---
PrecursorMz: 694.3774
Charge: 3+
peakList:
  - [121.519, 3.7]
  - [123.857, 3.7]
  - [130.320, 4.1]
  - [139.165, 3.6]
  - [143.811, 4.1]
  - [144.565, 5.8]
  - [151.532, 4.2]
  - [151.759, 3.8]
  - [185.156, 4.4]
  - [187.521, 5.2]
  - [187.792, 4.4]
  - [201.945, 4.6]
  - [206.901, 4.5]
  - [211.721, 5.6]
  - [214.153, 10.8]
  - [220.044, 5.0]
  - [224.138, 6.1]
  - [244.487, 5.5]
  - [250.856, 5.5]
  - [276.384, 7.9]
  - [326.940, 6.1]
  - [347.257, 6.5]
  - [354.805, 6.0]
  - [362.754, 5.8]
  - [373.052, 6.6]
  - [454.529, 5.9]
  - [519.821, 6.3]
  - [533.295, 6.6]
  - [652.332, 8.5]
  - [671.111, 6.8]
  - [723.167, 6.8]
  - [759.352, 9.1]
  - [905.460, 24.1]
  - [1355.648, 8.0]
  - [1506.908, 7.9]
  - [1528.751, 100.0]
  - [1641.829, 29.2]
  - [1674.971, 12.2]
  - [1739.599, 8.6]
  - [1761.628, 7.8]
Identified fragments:
* 1528.75 = y14
* 1641.83 = y15
* 905.46 = y7
* 214.15 = a2
* 224.14 = b2-H2O
Best match: QIVVLPEAGPATGFELFHR
Reliability: possible
Also possible: -
Precursor neutral mass: 2080.110 Da

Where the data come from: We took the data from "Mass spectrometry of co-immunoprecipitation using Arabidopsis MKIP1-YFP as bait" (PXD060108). Organism(s): Arabidopsis thaliana. The sample: strain: Col-0; extract: anti-YFP co-immunoprecipitate. The proteins were cleaved with trypsin. The measurements were made on Q Exactive. Fragment peaks have been charge-reduced to 1+ wherever their charge could be determined.